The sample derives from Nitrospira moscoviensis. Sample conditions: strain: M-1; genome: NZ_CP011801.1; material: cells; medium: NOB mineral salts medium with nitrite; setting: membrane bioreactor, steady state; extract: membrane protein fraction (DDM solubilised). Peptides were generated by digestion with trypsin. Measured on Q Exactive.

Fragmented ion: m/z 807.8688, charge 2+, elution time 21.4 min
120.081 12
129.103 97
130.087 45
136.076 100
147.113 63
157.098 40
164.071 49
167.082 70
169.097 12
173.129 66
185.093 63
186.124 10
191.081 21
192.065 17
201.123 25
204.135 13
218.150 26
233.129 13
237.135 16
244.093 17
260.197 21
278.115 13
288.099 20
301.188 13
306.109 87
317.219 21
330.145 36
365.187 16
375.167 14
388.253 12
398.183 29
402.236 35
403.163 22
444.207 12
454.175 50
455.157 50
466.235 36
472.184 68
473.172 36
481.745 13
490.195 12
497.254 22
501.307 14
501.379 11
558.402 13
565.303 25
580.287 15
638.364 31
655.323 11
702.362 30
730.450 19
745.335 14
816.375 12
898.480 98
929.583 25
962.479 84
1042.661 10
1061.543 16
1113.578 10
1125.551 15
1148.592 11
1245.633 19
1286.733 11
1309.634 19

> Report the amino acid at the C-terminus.
Lysine [K].

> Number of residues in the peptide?
Residue count: 13.

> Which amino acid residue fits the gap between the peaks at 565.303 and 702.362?
Difference 137.059, in line with histidine (H) (residue mass 137.059).

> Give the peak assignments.
- 147.113: y1
- 218.150: y2
- 365.187: y3
- 466.235: y4
- 565.303: y5
- 702.362: y6
- 962.479: y8
- 481.745: y8(2+)
- 1125.551: y9
- 1309.634: y11
- 655.323: y11(2+)
- 192.065: b1
- 306.109: b2
- 403.163: b3
- 490.195: b4
- 129.103: y1-18
- 130.087: y1-17
- 201.123: y2-17
- 301.188: y3-64
- 402.236: y4-64
- 501.307: y5-64
- 638.364: y6-64
- 898.480: y8-64
- 1061.543: y9-64
- 1245.633: y11-64
- 288.099: b2-18
- 472.184: b4-18
- 473.172: b4-17
- 164.071: a1
- 278.115: a2
- 375.167: a3
- 157.098: int PS-28
- 167.082: int PS-18
- 185.093: int PS
- 237.135: int HV
- 398.183: int PYH
- 497.254: int PYHV
- 745.335: int PSYPYH
- 136.076: immonium Y

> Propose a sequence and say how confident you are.
[Formyl]-YNPSYPYHVTM[Oxidation]AK
Estimated probability: 90%

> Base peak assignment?
What appears at m/z 136.076 is immonium Y, namely the immonium ion of tyrosine.

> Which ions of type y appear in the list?
y1, y2, y3, y4, y5, y6, y8, y9 and y11.